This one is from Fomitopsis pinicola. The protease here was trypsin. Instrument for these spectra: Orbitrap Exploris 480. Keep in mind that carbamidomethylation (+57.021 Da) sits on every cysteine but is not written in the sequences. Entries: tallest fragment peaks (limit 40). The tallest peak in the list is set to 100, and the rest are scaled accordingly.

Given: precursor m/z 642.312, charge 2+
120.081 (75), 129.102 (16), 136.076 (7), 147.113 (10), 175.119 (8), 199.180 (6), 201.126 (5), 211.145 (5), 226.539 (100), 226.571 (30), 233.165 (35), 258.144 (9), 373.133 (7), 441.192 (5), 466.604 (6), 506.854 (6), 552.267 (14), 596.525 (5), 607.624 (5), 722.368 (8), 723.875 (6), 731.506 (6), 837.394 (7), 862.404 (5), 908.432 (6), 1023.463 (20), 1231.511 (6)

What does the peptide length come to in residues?
11 amino acid residues.

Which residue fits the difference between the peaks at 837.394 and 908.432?
It works out to 71.038, which fits alanine (A) (residue mass 71.037).

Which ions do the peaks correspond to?
120.081	immonium F
233.165	a2
1023.463	y9
129.102	y1-H2O
552.267	y4
147.113	y1
258.144	y2-H2O
722.368	y6
373.133	internal DADA
837.394	y7
908.432	y8

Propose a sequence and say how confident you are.
FLDADAVFEEK [99%]

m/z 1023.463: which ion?
That's y9 at m/z 1023.463, in other words the last 9 residues (DADAVFEEK), charge 1+.

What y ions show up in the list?
y1, y4, y6, y7, y8 and y9.